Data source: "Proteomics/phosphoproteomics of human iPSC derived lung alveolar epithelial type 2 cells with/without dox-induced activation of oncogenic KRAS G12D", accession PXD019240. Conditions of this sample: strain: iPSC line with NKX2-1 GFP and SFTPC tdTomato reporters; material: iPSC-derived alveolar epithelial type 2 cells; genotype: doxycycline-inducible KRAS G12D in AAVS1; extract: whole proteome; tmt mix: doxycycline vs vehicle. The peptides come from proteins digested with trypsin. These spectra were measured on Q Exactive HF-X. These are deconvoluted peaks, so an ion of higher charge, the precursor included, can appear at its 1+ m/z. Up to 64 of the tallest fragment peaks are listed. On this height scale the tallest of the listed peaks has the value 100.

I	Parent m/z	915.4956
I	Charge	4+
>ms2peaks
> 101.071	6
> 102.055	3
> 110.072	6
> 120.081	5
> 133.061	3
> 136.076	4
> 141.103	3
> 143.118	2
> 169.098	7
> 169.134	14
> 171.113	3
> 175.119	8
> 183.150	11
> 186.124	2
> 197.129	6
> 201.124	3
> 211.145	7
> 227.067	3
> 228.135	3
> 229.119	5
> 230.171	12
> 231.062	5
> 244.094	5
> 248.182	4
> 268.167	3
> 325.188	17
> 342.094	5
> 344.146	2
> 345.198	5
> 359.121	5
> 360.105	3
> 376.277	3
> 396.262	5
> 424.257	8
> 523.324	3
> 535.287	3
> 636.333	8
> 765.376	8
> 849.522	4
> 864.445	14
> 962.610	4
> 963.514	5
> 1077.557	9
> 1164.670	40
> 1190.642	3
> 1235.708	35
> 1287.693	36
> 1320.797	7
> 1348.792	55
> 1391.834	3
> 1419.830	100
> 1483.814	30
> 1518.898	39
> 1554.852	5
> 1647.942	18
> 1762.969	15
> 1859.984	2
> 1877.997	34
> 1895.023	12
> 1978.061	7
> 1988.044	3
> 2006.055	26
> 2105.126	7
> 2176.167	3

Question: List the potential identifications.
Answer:
* [TMT6plex]-DFK[TMT6plex]LSDALAVEDDQVAPVPLNVVETSSSVR (prob. 99%)

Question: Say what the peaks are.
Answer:
101.07 immonium Q
102.06 immonium E
120.08 immonium F
141.10 AP-CO internal
143.12 AV-CO internal
169.10 AP internal
169.13 PV-CO internal
171.11 AV internal
175.12 y1
183.15 PL-CO internal
197.13 PV internal
201.12 LS internal
211.15 PL internal
228.14 QV internal
229.12 VE internal
230.17 tag ion
231.06 DD internal
244.09 DQ internal
268.17 VAP internal
325.19 PLN internal
342.09 EDD-H2O internal
344.15 VED internal
345.20 b1
359.12 DDQ internal
360.11 EDD internal
424.26 VPLN internal
523.32 PLNVV internal
535.29 y5
636.33 y6
765.38 y7
849.52 b3
864.45 y8
962.61 b4
963.51 y9
1077.56 y10
1164.67 b6
1190.64 y11
1235.71 b7
1287.69 y12
1320.80 a8
1348.79 b8
1391.83 a9
1419.83 b9
1483.81 y14
1518.90 b10
1554.85 y15
1647.94 b11
1762.97 b12
1859.98 b13-H2O
1878.00 b13
1978.06 a14
1988.04 b14-H2O
2006.06 b14
2105.13 b15
2176.17 b16

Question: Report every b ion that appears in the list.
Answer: b1, b3, b4, b6, b7, b8, b9, b10, b11, b12, b13, b14, b15 and b16.